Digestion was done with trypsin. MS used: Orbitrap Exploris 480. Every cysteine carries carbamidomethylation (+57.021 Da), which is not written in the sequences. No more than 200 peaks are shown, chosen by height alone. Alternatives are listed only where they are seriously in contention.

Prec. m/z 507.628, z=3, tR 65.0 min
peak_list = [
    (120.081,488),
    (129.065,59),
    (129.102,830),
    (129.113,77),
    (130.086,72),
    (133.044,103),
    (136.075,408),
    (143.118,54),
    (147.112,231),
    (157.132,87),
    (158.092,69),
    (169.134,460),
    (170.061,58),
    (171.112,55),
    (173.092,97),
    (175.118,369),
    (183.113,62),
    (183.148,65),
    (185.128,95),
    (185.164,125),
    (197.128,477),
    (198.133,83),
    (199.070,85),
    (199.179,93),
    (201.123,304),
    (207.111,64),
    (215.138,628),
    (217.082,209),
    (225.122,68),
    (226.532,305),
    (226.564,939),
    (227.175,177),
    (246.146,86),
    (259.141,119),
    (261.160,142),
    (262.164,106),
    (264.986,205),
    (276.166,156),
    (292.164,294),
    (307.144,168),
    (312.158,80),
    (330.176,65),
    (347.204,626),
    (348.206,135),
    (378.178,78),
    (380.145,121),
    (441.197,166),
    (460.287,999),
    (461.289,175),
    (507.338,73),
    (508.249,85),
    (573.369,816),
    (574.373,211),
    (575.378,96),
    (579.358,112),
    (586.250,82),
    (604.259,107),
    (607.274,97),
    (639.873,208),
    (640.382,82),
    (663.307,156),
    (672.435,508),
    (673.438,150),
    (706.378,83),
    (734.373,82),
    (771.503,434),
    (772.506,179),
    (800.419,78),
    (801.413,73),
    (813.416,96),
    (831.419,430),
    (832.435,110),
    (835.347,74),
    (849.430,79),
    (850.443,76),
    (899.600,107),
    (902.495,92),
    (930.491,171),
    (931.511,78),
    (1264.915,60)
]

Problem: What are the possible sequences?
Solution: ELSEYKVVILATR
Estimated confidence: 0.99

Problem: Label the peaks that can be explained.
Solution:
y1: 175.12
y2: 276.17
y3: 347.20
y4: 460.29
y5: 573.37
y6: 672.44
y7: 771.50
y8: 899.60
y11++: 639.87
b7: 849.43
y1-NH3: 158.09
y2-NH3: 259.14
y3-NH3: 330.18
b2-H2O: 225.12
b3-H2O: 312.16
b4-H2O: 441.20
b5-H2O: 604.26
b7-H2O: 831.42
b8-H2O: 930.49
a2: 215.14
int. LA-CO: 157.13
int. AT: 173.09
int. LS-H2O: 183.11
int. LA: 185.13
int. SE-H2O: 199.07
int. IL-CO: 199.18
int. LS: 201.12
int. SE: 217.08
int. IL: 227.18
int. YK: 292.16
int. SEY: 380.15
imm(R): 129.11
imm(Y): 136.08
y3 13C: 348.21
y4 13C: 461.29
y5 13C: 574.37
y5 13C2: 575.38
y6 13C: 673.44
y7 13C: 772.51

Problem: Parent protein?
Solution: ABC transporter ATP-binding protein (CBS1_02920, A0ABX5QQQ9), residues 197 to 209.

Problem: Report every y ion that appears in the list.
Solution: y1, y2, y3, y4, y5, y6, y7, y8 and y11.

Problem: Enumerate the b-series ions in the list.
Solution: b7.

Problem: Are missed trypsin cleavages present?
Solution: Uncut after K6; total 1.